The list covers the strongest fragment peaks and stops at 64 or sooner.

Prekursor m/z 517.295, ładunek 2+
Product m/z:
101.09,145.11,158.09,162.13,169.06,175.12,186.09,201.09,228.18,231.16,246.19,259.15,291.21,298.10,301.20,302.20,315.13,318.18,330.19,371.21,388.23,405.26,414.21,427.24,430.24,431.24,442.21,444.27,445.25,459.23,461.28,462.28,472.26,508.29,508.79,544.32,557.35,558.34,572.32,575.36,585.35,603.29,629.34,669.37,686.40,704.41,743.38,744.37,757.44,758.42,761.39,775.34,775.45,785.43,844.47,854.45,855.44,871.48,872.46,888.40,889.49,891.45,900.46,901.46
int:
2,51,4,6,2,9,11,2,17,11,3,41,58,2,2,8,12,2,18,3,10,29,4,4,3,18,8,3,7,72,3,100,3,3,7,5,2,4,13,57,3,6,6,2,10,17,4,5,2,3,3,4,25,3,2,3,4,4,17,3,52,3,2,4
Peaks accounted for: 291.21 (y1) | 405.26 (y2) | 462.28 (y3) | 575.36 (y4) | 704.41 (y5) | 775.45 (y6) | 259.15 (b1) | 330.19 (b2) | 459.23 (b3) | 572.32 (b4) | 629.34 (b5) | 743.38 (b6) | 444.27 (y3-18) | 445.25 (y3-17) | 557.35 (y4-18) | 558.34 (y4-17) | 686.40 (y5-18) | 757.44 (y6-18) | 758.42 (y6-17) | 442.21 (b3-17) | 231.16 (a1) | 302.20 (a2) | 431.24 (a3) | 544.32 (a4) | 508.29 (precursor-18(2+)) | 508.79 (precursor-17(2+)) | 201.09 (int. AE) | 145.11 (cleaved tag)
Candidate sequences:
1) [+144.1021]-NAEIGNK[+144.1021] (confidence 99%)
Monoisotopic mass: 1032.5807 Da; Share of listed intensity explained: 72%; Backbone bonds with an ion: 6 of 6; Precursor neutral mass: 1032.575 Da

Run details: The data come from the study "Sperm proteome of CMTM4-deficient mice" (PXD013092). The sample was prepared from Mus musculus. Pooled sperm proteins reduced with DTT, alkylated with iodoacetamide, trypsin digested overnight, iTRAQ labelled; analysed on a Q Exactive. Digestion: trypsin. The experiment used Q Exactive as its mass spectrometer.